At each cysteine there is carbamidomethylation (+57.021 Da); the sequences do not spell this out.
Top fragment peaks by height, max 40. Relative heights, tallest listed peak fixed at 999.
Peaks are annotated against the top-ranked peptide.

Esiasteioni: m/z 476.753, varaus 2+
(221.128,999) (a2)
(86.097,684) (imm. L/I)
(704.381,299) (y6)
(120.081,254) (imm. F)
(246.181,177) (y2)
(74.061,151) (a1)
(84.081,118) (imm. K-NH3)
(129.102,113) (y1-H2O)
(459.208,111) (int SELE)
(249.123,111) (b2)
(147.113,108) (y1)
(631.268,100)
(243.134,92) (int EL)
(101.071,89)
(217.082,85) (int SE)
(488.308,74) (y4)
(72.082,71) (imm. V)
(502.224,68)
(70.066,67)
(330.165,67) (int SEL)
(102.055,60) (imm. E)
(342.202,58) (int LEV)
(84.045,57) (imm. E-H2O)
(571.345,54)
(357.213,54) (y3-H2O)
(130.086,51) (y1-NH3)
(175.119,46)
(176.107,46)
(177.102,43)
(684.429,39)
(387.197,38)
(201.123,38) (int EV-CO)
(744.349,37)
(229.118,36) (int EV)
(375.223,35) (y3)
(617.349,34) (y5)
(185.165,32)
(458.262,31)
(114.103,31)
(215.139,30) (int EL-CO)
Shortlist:
#1 TFSELEVK | near certain, 99%
Modifications: none | Elemental formula: C43H69N9O15 | Calculated mass: 951.4913 Da | Matched intensity: 85% | Cleavages seen: 6 of 7 | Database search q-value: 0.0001 | Species: Moorella thermoacetica

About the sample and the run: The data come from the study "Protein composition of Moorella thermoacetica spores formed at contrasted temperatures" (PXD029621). Sample source (organism): Moorella thermoacetica ATCC 39073. Experimental condition: strain: ATCC 39073; material: spores; treatment: sporulation at 55 °C; medium: meat liver agar; extract: total spore protein extract. Proteins were proteolysed with trypsin. Acquisition: HCD on Exactive Plus.